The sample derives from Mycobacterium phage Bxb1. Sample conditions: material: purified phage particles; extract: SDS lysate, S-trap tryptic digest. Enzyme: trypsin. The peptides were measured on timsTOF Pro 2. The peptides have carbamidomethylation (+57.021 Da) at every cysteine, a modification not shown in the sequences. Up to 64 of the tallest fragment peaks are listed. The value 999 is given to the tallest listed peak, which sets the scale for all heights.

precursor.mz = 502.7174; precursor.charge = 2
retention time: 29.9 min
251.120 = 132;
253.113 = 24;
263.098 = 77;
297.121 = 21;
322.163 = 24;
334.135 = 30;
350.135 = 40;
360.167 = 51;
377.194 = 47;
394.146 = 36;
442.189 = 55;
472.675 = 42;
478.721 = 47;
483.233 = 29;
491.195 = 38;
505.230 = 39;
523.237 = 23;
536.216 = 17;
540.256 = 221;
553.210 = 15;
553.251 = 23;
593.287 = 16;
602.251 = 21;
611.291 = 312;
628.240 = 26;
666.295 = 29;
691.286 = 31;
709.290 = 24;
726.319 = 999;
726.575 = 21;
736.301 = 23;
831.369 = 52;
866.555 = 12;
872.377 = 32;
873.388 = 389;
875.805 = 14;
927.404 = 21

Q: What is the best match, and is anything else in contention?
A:
1) MFDAYMAR (99%)

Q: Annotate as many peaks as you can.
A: 377.194: y(3) +MAR, 540.256: y(4) +Y, 611.291: y(5) +A, 726.319: y(6) +D, 873.388: y(7) +F, 628.240: b(5), 360.167: y(3)-17, 709.290: y(6)-17, 251.120: a(2), 334.135: int. FDA, 350.135: int. DAY

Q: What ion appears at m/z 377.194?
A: m/z 377.194 = y(3); the last 3 residues (MAR), charge 1+.

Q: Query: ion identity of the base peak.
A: The signal at m/z 726.319 is annotated y(6): the last 6 residues (DAYMAR), charge 1+.

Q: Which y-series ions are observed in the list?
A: y3, y4, y5, y6 and y7.